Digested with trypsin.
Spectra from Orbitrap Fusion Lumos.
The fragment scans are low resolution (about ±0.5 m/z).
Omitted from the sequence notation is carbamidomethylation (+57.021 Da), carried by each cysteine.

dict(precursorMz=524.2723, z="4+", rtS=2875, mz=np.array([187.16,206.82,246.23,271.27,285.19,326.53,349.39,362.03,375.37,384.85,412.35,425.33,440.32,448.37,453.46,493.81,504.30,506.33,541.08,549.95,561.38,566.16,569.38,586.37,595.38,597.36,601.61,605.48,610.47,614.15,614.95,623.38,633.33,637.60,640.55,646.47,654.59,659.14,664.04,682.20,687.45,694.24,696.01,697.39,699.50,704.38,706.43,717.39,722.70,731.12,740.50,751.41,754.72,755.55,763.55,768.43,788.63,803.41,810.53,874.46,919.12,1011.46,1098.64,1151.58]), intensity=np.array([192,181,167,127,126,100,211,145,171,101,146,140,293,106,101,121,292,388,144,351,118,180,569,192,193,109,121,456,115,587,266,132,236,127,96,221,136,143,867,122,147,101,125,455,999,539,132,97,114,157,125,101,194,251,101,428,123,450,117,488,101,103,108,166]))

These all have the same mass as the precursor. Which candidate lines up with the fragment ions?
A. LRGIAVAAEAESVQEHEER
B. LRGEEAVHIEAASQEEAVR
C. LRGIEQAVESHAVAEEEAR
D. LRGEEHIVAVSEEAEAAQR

Answer: C
Ion matches (b and y): 8 for A, 8 for B, 27 for C and 6 for D.

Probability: 0.99
Peak assignments:
246.23 → y2
285.19 → b5++
349.39 → b6++
375.37 → y3
384.85 → b7++
412.35 → a4
440.32 → b4
504.30 → y4
506.33 → y9++
549.95 → y10++
569.38 → b5
605.48 → y11-H2O++
614.15 → y11++
633.33 → y5
646.47 → b12++
664.04 → y12++
696.01 → b13++
697.39 → b6
699.50 → y13++
704.38 → y6
740.50 → a7
751.41 → b7-NH3
763.55 → y14++
768.43 → b7
803.41 → y7
874.46 → y8
1011.46 → y9
1098.64 → y10